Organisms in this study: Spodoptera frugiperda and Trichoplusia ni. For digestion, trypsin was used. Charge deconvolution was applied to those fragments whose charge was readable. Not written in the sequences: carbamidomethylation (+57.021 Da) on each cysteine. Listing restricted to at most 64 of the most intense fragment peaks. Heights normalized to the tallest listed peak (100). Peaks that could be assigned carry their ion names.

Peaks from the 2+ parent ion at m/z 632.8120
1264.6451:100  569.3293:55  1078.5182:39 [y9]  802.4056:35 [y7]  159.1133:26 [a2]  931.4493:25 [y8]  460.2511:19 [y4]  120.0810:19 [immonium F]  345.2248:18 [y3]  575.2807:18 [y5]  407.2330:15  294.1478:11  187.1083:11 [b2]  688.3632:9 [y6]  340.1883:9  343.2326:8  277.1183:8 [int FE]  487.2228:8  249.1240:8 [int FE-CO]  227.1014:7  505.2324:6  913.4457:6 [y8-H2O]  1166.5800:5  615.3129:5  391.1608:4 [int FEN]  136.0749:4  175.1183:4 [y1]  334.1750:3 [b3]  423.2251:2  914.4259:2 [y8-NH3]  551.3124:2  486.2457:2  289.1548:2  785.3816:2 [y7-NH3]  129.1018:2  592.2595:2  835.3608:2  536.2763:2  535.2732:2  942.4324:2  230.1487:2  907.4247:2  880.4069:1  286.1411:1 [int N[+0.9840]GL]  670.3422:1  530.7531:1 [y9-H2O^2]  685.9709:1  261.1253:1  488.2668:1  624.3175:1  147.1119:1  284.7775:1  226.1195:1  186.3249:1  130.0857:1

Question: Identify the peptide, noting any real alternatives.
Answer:
  SVFENLDN[+0.9840]GLR, probability 99%